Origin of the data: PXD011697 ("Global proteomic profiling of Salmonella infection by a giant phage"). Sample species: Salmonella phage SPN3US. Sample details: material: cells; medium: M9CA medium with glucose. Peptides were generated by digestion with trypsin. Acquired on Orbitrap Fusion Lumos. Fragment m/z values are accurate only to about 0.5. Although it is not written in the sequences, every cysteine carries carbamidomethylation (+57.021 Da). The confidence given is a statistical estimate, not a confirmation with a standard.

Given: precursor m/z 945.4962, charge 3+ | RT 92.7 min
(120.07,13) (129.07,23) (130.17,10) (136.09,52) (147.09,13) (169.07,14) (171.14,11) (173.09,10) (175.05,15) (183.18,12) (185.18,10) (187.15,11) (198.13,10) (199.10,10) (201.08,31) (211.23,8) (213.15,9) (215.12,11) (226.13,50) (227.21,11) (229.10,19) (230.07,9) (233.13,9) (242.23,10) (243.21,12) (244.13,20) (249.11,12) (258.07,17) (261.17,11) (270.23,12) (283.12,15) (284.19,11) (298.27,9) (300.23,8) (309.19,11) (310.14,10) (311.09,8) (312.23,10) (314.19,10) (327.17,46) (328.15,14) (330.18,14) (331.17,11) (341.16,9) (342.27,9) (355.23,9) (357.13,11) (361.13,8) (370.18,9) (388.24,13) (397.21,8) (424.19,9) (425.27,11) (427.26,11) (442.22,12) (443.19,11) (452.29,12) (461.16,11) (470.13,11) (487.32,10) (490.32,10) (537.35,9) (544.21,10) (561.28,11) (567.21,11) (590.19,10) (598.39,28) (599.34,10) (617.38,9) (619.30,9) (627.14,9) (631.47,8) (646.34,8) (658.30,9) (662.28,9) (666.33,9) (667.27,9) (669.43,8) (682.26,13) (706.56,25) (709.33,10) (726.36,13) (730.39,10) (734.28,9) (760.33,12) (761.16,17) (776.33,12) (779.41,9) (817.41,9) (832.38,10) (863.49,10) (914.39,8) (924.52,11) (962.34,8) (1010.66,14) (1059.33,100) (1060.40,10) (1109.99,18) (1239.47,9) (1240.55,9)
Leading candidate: DIYPQTPPAADDVLVTFQHQPLGLAK (99%)
Modifications: none | Formula: C130H200N32O39 | Theoretical neutral mass: 2833.4650 Da | Mass error: +0.6 ppm | Matched intensity: 27% | Bonds covered: 8 of 25 | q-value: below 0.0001 | Residues whose order the peaks leave open: D1-I2, Y3-T6, P8-Q18, H19-Q20, P21-L22, L24-A25
Peak labels:
  120.07 imm. F
  129.07 y1-H2O
  136.09 imm. Y
  147.09 y1
  201.08 a2
  229.10 b2
  314.19 y3-NH3
  331.17 y3
  370.18 y4-H2O
  388.24 y4
  598.39 y6
  599.34 y6+i
  726.36 y7 or y13^2
  863.49 y8
  1010.66 y19^2
  1059.33 y20^2